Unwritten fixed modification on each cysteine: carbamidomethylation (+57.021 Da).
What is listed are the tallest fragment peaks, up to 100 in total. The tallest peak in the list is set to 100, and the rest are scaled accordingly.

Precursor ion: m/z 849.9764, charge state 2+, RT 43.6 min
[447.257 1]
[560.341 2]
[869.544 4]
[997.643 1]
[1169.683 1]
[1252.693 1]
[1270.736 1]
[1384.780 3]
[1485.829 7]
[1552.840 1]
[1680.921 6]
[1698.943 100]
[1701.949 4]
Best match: NVTNTGDKPLVLSNVK
Estimated confidence: 99%
Modifications: none
Intensity explained: 93%
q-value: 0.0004
Observed mass: 1697.938 Da
Termini: one end was not made by the enzyme
Identified fragments: 447.257: y4, 560.341: y5, 869.544: y8, 997.643: y9, 1169.683: y11, 1252.693: b12, 1270.736: y12, 1384.780: y13, 1485.829: y14, 1552.840: b15, 1698.943: p

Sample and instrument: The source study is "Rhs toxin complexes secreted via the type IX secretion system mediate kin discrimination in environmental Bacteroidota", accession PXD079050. Organism(s): Chryseobacterium nematophagum. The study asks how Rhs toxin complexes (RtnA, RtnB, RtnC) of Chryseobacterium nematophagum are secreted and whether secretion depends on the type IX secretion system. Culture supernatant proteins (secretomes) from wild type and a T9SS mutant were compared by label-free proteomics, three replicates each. Conditions of this sample: material: culture supernatant (secreted proteins); genotype: wild type; time: overnight culture; extract: TCA precipitation. Protein cleavage by trypsin. Acquired on timsTOF HT.